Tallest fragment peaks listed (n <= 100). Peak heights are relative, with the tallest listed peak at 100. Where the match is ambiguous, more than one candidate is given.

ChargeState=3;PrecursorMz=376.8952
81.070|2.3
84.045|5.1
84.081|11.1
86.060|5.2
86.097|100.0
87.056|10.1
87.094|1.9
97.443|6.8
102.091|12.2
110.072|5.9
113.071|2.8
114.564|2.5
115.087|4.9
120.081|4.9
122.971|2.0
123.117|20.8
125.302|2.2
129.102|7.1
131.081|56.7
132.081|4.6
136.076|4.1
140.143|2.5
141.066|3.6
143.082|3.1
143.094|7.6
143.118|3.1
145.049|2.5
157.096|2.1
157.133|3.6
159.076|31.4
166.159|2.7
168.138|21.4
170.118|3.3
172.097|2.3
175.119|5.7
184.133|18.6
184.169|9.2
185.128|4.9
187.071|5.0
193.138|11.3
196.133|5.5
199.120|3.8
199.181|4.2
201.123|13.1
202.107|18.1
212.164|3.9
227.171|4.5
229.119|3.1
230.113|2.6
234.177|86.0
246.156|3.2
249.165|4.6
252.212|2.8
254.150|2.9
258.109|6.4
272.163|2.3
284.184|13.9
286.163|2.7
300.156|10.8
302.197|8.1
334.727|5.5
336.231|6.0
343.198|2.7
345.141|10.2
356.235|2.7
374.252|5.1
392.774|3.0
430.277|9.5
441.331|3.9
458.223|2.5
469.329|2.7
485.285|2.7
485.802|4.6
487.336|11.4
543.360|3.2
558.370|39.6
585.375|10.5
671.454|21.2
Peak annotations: y3 at 374.252; y4 at 487.336; y5 at 558.370; y6 at 671.454; y6 2+ at 336.231; y7 2+ at 392.774; y9 2+ at 485.802; b2 at 159.076; b3 at 230.113; b4 at 345.141; b5 at 458.223; y1-H2O at 129.102; b2-H2O at 141.066; a2 at 131.081; AAD internal at 258.109; ADI internal at 300.156; imm. K-NH3 at 84.081; imm. L/I at 86.097
Match: SAADIIALARK - 99%
Theoretical neutral mass: 1127.6663 Da | Precursor mass error: -2.2 ppm | Bonds covered: 7 of 10 | Taxon: Mus musculus | Observed mass: 1127.664 Da

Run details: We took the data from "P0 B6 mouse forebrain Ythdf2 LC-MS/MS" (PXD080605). The sample was sourced from Mus musculus. Digestion enzyme: trypsin. Instrument = Q Exactive Plus; fragmentation = HCD.